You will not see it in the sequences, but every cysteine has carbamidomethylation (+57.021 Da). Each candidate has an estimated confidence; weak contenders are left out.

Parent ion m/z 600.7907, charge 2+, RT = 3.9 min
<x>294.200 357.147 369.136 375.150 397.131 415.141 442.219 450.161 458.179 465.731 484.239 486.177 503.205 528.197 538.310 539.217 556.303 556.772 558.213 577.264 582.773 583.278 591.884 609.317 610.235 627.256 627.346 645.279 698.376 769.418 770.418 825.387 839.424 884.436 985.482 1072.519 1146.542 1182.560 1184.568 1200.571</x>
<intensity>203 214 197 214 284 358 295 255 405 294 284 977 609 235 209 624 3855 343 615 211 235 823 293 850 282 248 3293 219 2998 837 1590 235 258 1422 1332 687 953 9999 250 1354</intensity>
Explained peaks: y(5)+ at 556.303 | y(6)+ at 627.346 | y(7)+ at 698.376 | y(8)+ at 769.418 | y(9)+ at 884.436 | y(10)+ at 985.482 | y(11)+ at 1072.519 | b(5)+ at 503.205 | b(7)+ at 645.279 | y(10)-H2O++ at 484.239 | b(4)-NH3+ at 415.141 | b(5)-NH3+ at 486.177 | parent+ at 1200.571 | internal STDA at 375.150
Best hit: QSTDAAAPTNPK (prob. 99%)
Mass error: -9.5 ppm; Explained intensity: 47%; Protein's organism: Periconia digitata; Order taken from the database: P8-K12

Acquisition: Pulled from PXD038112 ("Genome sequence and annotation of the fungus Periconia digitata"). Origin (species): Periconia digitata. Experimental condition: strain: Y3 (CNCM I-4278); material: mycelium. Digestion was done with trypsin. Run on timsTOF Pro.